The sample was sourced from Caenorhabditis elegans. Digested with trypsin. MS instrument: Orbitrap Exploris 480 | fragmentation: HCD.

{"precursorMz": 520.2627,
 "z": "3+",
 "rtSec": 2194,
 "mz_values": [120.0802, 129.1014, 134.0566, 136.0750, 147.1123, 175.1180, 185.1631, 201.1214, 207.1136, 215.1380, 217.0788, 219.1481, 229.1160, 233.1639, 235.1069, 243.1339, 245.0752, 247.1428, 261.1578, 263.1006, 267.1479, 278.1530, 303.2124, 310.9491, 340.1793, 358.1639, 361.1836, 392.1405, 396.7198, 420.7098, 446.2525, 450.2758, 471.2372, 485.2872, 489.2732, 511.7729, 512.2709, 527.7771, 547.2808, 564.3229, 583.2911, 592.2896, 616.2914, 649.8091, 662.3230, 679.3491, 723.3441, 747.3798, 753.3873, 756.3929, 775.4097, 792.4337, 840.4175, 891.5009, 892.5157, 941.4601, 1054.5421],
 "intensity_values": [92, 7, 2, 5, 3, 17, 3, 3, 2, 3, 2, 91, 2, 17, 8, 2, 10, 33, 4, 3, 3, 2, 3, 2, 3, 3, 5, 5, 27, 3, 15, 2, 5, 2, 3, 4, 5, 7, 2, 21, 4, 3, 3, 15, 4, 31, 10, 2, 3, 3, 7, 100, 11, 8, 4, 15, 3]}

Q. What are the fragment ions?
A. 120.0802 [F immonium] | 233.1639 [a2] | 175.1180 [y1] | 649.8091 [y11^2+] | 941.4601 [y8] | 840.4175 [y7] | 723.3441 [y12^2+] | 527.7771 [y9^2+] | 361.1836 [y3] | 471.2372 [y8^2+] | 392.1405 [int FDE] | 136.0750 [Y immonium] | 583.2911 [y10-H2O^2+] | 261.1578 [b2] | 753.3873 [y6] | 1054.5421 [y9] | 489.2732 [y4] | 592.2896 [y10^2+] | 420.7098 [y7^2+]

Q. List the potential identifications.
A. LFDELTSTYKGER, 0.99

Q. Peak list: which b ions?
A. b2.